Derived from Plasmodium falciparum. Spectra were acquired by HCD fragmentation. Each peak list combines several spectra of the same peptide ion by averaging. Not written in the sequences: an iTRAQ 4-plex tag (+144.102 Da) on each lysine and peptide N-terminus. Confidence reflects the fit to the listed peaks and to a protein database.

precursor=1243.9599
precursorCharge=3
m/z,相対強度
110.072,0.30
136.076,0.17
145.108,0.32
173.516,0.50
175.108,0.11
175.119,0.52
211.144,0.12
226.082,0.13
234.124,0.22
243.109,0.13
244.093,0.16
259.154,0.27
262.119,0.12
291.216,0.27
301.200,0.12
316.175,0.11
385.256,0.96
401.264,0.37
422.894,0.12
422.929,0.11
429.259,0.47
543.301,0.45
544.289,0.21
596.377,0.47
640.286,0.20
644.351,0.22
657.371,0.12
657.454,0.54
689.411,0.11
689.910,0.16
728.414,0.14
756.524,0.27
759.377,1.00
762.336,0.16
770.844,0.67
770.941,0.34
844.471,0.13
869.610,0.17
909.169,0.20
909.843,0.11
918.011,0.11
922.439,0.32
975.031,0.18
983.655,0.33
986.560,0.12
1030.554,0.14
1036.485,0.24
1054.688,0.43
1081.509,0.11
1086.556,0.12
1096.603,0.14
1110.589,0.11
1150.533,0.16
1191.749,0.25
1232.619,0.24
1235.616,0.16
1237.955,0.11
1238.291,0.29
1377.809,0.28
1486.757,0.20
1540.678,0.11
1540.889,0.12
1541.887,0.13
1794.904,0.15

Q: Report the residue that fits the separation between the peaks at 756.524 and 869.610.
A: The spacing comes out at 113.086. That corresponds to leucine or isoleucine (L/I), residue mass 113.084.

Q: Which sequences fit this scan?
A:
* NGLNTDYNNENFLQNFFYGEHANLVKPLR, probability 0.99

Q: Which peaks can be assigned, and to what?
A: 759.377 is b6+, 385.256 is y3+, 657.454 is y4+, 175.119 is y1+, 596.377 is y9++, 429.259 is b3+, 543.301 is b4+, 1054.688 is y8+, 401.264 is a3+, 770.941 is y12++, 983.655 is y7+, 145.108 is cleaved tag, 922.439 is b7+, 110.072 is imm(H), 1238.291 is precursor-NH3+++, 1377.809 is y11+, 259.154 is b1+, 756.524 is y5+, 1191.749 is y9+, 1036.485 is b8+, 234.124 is internal-NF-CO, 644.351 is b5+, 975.031 is y15++, 136.076 is imm(Y), 869.610 is y6+, 689.910 is y11++ iso1, 244.093 is internal-NE, 1150.533 is b9+, 1030.554 is y16-NH3++, 226.082 is internal-NE-H2O, 1541.887 is y12+ iso1, 243.109 is internal-QN, 844.471 is y13++, 1540.889 is y12+, 211.144 is internal-PL, 262.119 is internal-NF, 1540.678 is b12+, 689.411 is y11++, 1237.955 is precursor-H2O+++, 316.175 is b2+, 918.011 is y14++

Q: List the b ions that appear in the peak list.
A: b1, b2, b3, b4, b5, b6, b7, b8, b9 and b12.

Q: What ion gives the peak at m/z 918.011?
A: The peak at m/z 918.011 is the ion y14++, which here means the last 14 residues (FFYGEHANLVKPLR), charge 2+.

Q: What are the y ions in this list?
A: y1, y3, y4, y5, y6, y7, y8, y9, y11, y12, y13, y14 and y15.